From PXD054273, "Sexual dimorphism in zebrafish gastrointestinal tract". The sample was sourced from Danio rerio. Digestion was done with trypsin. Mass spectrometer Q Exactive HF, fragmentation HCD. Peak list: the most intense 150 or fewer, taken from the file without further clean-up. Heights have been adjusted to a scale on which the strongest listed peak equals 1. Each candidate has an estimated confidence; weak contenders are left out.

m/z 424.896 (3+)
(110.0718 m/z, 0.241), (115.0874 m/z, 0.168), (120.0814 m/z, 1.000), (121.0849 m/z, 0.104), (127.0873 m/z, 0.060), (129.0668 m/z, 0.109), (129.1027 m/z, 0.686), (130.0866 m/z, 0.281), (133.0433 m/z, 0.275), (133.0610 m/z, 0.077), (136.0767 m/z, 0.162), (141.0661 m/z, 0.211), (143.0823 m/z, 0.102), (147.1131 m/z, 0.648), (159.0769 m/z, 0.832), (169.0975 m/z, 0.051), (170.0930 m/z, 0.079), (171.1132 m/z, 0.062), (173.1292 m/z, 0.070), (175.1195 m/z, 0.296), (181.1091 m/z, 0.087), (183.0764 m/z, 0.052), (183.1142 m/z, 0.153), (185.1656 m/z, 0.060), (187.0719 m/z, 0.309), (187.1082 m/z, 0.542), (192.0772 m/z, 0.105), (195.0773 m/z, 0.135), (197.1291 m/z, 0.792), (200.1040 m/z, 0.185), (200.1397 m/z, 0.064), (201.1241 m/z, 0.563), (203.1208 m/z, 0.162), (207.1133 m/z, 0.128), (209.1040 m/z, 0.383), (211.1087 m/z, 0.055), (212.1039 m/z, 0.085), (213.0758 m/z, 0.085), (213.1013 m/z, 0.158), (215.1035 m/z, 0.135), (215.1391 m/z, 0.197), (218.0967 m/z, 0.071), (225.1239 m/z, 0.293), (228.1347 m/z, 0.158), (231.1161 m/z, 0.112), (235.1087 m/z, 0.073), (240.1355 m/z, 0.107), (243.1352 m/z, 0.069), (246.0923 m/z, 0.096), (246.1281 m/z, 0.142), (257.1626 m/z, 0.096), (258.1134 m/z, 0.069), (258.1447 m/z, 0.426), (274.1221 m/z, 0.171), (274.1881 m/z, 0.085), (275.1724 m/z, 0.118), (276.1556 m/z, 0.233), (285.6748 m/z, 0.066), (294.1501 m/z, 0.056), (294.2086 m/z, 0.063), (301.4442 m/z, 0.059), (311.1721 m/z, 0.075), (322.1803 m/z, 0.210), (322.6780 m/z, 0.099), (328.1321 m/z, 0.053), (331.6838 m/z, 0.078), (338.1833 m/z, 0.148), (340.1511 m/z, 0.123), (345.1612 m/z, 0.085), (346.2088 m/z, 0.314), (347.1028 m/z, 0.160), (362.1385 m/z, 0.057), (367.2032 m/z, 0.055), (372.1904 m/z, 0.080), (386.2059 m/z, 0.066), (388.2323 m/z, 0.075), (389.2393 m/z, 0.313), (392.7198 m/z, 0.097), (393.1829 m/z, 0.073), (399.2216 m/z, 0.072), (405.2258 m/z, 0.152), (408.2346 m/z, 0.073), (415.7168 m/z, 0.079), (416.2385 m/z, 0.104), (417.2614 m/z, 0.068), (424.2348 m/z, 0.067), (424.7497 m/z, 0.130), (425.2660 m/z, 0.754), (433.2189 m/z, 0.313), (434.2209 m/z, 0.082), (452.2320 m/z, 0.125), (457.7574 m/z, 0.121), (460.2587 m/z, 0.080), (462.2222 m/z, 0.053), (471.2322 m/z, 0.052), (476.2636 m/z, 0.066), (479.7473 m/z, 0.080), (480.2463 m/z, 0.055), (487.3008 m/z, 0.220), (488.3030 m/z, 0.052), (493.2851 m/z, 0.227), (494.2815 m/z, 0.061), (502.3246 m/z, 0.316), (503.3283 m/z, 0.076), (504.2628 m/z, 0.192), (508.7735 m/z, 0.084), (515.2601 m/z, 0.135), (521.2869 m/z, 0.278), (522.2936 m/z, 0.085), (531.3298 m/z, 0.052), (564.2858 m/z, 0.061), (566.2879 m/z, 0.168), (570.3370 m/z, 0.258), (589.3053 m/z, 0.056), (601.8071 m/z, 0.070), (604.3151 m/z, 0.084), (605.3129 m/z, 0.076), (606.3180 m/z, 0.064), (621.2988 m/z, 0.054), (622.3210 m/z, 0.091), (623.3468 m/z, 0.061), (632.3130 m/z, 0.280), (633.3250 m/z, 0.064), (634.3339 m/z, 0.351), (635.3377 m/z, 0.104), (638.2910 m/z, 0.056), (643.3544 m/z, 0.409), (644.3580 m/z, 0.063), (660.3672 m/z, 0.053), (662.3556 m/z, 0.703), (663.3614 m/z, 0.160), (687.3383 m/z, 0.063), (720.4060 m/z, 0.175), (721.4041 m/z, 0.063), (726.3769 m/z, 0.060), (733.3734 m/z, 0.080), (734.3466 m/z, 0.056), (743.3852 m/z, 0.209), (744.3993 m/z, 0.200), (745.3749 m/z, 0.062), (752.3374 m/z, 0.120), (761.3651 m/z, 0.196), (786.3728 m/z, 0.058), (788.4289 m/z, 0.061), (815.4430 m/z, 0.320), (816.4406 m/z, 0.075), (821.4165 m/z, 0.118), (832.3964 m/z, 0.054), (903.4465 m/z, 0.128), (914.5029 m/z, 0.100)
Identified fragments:
y1: 147.1131
y3: 417.2614
y5: 643.3544
y5++: 322.1803
y6: 744.3993
y7: 815.4430
y8: 914.5029
y8++: 457.7574
b2: 228.1347
y1-H2O: 129.1027
y1-NH3: 130.0866
y7-H2O++: 399.2216
b2-NH3: 211.1087
a2: 200.1397
y5 13C: 644.3580
y7 13C: 816.4406
Peptide: INMVATPENRK
Match confidence: high, 90%
PTMs: none
Molecular formula: C53H93N17O17S
Calculated monoisotopic mass: 1271.6656 Da
Matched intensity: 14%
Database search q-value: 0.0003
Taxon: Danio rerio